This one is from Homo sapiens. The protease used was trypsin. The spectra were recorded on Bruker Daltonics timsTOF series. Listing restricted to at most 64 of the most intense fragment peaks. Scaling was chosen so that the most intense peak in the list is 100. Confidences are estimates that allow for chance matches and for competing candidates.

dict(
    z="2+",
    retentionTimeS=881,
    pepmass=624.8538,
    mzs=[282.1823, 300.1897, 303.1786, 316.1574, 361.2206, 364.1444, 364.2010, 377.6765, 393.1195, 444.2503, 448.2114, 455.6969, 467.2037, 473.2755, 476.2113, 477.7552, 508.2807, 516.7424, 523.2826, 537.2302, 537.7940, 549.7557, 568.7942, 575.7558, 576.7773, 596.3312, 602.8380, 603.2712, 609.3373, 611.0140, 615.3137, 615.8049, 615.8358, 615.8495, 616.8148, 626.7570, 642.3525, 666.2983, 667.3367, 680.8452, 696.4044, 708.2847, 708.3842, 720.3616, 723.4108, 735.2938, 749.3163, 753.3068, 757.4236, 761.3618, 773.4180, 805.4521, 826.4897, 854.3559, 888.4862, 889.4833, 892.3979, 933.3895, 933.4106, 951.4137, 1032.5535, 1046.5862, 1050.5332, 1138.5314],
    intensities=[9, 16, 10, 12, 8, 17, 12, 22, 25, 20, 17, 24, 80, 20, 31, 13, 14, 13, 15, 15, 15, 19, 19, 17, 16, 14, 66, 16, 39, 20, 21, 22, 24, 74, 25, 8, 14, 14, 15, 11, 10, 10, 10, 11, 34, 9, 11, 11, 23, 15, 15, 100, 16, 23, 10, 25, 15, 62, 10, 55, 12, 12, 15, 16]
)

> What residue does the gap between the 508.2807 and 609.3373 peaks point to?
The residue mass of threonine (T) is 101.0477, which matches the gap of 101.0566.

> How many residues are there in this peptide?
It has 11 residues.

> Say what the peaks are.
y(3) 361.22, y(4) 508.28, y(5) 609.34, y(6) 708.38, y(7) 805.45, b(4) 444.25, b(8) 888.49, b(10)++ 537.79, b(7)-H2O 723.41, p-H2O++ 615.85

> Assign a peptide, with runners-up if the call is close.
TVSRPVTFVSR
Posterior probability: 98%

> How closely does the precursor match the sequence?
By calculation the m/z is 624.8566, which means an error of -4.5 ppm.